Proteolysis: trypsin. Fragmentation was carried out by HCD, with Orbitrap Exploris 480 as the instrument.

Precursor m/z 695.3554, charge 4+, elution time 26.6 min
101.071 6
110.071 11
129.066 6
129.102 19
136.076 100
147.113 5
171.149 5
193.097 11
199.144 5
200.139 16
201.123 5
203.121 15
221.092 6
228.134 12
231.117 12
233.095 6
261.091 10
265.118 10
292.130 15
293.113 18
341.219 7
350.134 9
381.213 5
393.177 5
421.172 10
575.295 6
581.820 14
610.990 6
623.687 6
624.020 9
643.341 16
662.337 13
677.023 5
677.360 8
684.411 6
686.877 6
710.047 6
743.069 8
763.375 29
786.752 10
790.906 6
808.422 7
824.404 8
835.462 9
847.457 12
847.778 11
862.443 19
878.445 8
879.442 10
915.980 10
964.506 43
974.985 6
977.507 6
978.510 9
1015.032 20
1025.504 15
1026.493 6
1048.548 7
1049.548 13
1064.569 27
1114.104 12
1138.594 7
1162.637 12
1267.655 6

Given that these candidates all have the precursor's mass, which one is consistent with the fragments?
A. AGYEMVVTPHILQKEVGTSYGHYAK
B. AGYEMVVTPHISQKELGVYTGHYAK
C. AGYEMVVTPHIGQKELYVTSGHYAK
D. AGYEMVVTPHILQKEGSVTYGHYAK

AGYEMVVTPHIGQKELYVTSGHYAK (C). Count the b and y ions that match: 20 for A, 19 for B, 23 for C and 20 for D.

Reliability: 0.99
Annotation: a(2) (101.071) | imm(H) (110.071) | b(2) (129.066) | y(1)-H2O (129.102) | imm(Y) (136.076) | y(1) (147.113) | internal VV-CO (171.149) | internal GY-CO (193.097) | internal VV (199.144) | y(2)-H2O (200.139) | y(2)-NH3 (201.123) | internal MV-CO (203.121) | internal GY (221.092) | internal MV (231.117) | internal EM-CO (233.095) | internal EM (261.091) | internal YE-CO (265.118) | b(3) (292.130) | internal YE (293.113) | internal GYE (350.134) | y(3) (381.213) | a(4) (393.177) | b(4) (421.172) | y(5) (575.295) | y(16)³⁺ (610.990) | y(17)³⁺ (643.341) | y(18)³⁺ (677.023) | y(18)³⁺+i (677.360) | y(19)³⁺ (710.047) | y(20)³⁺ (743.069) | y(7) (763.375) | y(21)³⁺ (786.752) | y(14)²⁺ (790.906) | y(15)²⁺ (847.457) | y(8) (862.443) | y(16)²⁺ (915.980) | y(17)²⁺ (964.506) | y(18)²⁺ (1015.032) | y(9) (1025.504) | y(19)²⁺ (1064.569) | y(20)²⁺ (1114.104) | y(10) (1138.594)
Apparently also in the isolation window: NILAVTKEDVMR [z=2] - b(2) (228.134) | b(3) (341.219) | y(7) (878.445) | y(8) (977.507) | y(9) (1048.548)